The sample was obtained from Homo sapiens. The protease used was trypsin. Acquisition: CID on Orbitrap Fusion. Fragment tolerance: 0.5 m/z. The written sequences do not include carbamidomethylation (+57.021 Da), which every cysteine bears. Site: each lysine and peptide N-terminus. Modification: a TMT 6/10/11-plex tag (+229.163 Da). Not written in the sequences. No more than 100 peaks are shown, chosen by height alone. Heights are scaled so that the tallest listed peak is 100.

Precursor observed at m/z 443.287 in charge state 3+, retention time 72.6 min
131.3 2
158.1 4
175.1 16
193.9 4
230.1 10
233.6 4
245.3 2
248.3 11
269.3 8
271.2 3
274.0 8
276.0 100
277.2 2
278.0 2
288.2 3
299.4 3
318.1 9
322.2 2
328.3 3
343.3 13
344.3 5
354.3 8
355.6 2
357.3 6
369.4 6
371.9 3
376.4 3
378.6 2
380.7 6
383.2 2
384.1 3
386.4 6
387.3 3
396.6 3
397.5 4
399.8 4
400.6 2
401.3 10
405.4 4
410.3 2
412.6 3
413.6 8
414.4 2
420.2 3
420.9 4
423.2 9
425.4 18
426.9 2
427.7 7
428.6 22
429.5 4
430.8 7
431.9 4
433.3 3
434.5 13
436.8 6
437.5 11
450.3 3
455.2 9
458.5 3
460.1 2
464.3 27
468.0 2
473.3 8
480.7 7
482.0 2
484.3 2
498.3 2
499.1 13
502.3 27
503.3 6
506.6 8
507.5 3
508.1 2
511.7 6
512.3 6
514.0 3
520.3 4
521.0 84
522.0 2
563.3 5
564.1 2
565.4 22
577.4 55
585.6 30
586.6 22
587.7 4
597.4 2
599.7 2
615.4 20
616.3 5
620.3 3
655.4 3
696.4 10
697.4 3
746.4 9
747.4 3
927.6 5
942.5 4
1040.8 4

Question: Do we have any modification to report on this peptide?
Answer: Modifications to report: none.

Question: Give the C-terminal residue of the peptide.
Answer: Arginine [R].

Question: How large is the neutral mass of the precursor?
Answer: 1326.839 Da = 3 × (m/z − 1.00728).

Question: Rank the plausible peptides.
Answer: RPVMLTLLR, secure

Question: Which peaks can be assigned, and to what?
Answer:
158.1: y1-NH3
175.1: y1
288.2: y2
401.3: y3
413.6: b5²⁺
423.2: y7²⁺
437.5: prec-H2O³⁺
455.2: b6-H2O²⁺ or a2
464.3: b6²⁺
502.3: y4
503.3: y4 M+1
521.0: b7²⁺
565.4: b3-NH3
577.4: b8²⁺
615.4: y5
616.3: y5 M+1
696.4: b4-NH3
697.4: b4-NH3 M+1
746.4: y6
747.4: y6 M+1
942.5: y8

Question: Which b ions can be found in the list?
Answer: b5, b6, b7 and b8.

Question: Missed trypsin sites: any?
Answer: None present.

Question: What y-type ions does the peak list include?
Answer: y1, y2, y3, y4, y5, y6, y7 and y8.

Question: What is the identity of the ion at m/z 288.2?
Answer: The peak at m/z 288.2 is the ion y2, which here means the last 2 residues (LR), charge 1+.